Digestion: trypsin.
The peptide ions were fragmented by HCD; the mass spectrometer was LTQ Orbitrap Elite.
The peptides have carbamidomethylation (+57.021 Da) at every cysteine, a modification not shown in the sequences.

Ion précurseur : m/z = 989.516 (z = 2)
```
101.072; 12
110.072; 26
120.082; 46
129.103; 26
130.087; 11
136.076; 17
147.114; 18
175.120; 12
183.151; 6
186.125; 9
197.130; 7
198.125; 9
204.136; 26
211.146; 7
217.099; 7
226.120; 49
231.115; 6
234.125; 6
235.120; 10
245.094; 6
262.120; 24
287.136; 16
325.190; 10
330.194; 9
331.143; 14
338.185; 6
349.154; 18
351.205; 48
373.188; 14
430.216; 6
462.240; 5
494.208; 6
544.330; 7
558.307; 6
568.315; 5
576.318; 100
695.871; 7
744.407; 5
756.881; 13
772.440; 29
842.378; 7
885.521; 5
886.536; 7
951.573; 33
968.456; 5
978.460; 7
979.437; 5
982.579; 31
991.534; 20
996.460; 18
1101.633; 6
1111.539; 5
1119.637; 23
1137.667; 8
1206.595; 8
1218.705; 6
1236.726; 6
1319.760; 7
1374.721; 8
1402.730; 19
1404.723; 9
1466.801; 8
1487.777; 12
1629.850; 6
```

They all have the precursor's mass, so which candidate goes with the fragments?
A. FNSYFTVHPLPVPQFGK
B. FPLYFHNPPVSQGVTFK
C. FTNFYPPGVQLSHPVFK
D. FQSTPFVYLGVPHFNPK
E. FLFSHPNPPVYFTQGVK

The answer is A. Compare the matched b and y ions: 15 for A, 1 for B, 1 for C, 1 for D and 2 for E.

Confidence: 99%
Ions assigned: [(147.114, "y1 +K"), (204.136, "y2 +G"), (351.205, "y3 +F"), (576.318, "y5 +PQ"), (772.440, "y7 +PV"), (885.521, "y8 +L"), (982.579, "y9 +P"), (1119.637, "y10 +H"), (1218.705, "y11 +V"), (1319.760, "y12 +T"), (262.120, "b2 +FN"), (349.154, "b3 +S"), (996.460, "b8"), (1206.595, "b10 +PL"), (1402.730, "b12 +PV"), (129.103, "y1-18"), (130.087, "y1-17"), (186.125, "y2-18"), (462.240, "y4-17"), (245.094, "b2-17"), (331.143, "b3-18"), (494.208, "b4-18"), (842.378, "b7-17"), (978.460, "b8-18"), (979.437, "b8-17"), (234.125, "a2"), (1374.721, "a12"), (183.151, "internal-PL-28"), (197.130, "internal-PV"), (198.125, "internal-PQ-28"), (211.146, "internal-PL"), (226.120, "internal-PQ"), (235.120, "internal-HP"), (325.190, "internal-VPQ"), (338.185, "internal-TVH"), (373.188, "internal-PQF"), (101.072, "Imm-Q"), (110.072, "Imm-H"), (120.082, "Imm-F"), (136.076, "Imm-Y")]